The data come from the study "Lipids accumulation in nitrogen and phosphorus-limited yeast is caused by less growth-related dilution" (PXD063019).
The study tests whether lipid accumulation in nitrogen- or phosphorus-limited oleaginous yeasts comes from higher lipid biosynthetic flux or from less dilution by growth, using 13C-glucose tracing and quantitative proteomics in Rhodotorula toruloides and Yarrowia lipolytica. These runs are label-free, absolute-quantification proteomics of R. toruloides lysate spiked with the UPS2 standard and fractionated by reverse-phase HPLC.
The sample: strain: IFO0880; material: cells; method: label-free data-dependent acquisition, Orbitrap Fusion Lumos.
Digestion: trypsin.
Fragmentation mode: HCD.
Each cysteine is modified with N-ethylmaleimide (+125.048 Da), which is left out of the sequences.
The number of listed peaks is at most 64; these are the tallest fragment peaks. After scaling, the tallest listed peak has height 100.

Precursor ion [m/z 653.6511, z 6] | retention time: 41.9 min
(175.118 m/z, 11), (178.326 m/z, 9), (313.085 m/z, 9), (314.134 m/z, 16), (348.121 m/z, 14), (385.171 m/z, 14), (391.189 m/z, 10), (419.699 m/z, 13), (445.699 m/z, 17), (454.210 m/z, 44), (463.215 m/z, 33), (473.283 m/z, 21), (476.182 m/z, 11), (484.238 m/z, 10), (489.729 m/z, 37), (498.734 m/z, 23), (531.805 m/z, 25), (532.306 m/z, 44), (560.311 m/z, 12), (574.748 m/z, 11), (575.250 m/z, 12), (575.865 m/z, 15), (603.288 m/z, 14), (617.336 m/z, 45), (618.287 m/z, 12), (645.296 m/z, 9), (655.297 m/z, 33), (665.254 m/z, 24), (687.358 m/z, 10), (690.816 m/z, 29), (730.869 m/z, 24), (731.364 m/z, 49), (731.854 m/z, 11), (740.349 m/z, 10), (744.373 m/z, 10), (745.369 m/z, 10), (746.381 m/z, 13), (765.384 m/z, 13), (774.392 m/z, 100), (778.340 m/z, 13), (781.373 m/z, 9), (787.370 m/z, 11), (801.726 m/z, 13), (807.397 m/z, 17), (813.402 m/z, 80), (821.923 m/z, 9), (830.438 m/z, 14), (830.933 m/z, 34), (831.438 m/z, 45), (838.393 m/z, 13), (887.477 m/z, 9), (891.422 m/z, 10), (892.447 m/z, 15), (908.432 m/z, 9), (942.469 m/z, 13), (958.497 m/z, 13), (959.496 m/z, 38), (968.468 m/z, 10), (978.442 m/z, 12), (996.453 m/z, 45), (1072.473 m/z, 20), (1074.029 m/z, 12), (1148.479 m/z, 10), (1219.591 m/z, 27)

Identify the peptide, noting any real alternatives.
1. RHTASGNGGSAPTDAVPGHDEEILSSSRPVSTEGSGQLR - firm, 99%

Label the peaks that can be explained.
y1 +R at 175.118 | y4 +GQL at 473.283 | y5 +S at 560.311 | y6 +G at 617.336 | y7 +E at 746.381 | y13^2 at 687.358 | y14^2 +S at 730.869 | y15^2 +S at 774.392 | y16^2 +L at 830.933 | y17^2 +I at 887.477 | y20^2 +DEE at 1074.029 | y23^2 +PGH at 1219.591 | y23^3 at 813.402 | b8 at 781.373 | b8^2 at 391.189 | b9 +G at 838.393 | b9^2 at 419.699 | b10^2 +S at 463.215 | b11 +A at 996.453 | b11^2 at 498.734 | b14^2 +PTD at 655.297 | b15^2 +A at 690.816 | b16^2 +V at 740.349 | b22^2 at 1072.473 | y15-H2O^2 at 765.384 | y16-H2O^2 at 821.923 | b10-H2O^2 at 454.210 | b11-H2O at 978.442 | b11-H2O^2 at 489.729 | a11 at 968.468 | internal PTD at 314.134 | internal APTD at 385.171 | internal PTDAV at 484.238 | internal PGHDEE at 665.254 | y16^2 isotope at 831.438

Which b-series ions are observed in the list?
b8, b9, b10, b11, b14, b15, b16 and b22.

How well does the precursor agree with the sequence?
Using the theoretical m/z of 653.6522, one obtains an error of -1.7 ppm.

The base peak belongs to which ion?
That's y15^2 at m/z 774.392, in other words the last 15 residues (SSSRPVSTEGSGQLR), charge 2+.